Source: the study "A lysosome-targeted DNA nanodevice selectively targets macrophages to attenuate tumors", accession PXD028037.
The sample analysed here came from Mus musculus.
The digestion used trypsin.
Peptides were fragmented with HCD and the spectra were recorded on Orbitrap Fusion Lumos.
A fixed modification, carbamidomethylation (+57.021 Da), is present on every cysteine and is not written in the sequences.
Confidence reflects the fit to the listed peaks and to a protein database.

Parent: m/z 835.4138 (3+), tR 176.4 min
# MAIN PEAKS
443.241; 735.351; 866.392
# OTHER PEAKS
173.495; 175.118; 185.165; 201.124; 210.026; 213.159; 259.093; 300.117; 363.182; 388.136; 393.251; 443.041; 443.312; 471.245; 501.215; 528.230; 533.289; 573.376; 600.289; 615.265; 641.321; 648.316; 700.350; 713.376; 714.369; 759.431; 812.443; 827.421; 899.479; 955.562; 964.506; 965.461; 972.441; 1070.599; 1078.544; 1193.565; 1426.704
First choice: LVEEEIVSPSDLDLVMSDGLGMR
How sure: almost certain
Mods: none
Chemical formula: C106H178N26O39S2
Calculated mass: 2503.2186 Da
Error: +0.4 ppm
Bond coverage: 15 of 22
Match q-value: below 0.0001
Protein: Lambda-crystallin homolog (Cryl1, Q99KP3)
Location: 209-231
Residues the ladder does not order: L1-V2, P9-L12, G19-L20, G21-M22
Marked peaks:
- 175.118: y1+
- 185.165: a2+
- 213.159: b2+
- 259.093: EE internal
- 363.182: y3+
- 388.136: EEE internal
- 471.245: b4+
- 528.230: PSDLD internal
- 533.289: y5+
- 600.289: b5+
- 641.321: PSDLDL internal
- 648.316: y6+
- 713.376: b6+
- 735.351: y7+
- 812.443: b7+
- 866.392: y8+
- 899.479: b8+
- 965.461: y9+
- 1078.544: y10+
- 1193.565: y11+
- 1426.704: b13+